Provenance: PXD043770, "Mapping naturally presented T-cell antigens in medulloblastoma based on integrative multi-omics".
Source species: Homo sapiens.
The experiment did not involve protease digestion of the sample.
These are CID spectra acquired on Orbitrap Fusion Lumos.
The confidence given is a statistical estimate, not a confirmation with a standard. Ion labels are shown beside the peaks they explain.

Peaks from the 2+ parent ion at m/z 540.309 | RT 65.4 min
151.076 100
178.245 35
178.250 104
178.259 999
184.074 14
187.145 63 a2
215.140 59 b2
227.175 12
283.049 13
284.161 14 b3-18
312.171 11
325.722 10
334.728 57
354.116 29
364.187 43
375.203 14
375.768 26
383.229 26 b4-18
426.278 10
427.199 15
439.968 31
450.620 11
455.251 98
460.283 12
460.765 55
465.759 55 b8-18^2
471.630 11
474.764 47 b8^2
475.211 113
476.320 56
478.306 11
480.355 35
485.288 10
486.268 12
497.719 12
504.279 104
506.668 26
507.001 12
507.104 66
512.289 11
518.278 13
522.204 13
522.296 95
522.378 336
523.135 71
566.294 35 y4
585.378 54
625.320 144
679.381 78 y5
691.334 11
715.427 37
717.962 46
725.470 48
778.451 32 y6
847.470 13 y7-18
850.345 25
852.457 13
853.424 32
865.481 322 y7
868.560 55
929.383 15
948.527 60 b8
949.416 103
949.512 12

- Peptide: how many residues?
  It contains 9 residues.

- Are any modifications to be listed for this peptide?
  No, none.

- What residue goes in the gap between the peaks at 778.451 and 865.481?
  Here the gap is 87.030, a match for serine (S) with its residue mass of 87.032.

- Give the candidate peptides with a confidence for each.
  1. TLSVIRDYL (0.99)

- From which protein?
  Vacuolar protein sorting-associated protein 11 homolog (VPS11, Q9H270), residues 767 to 775.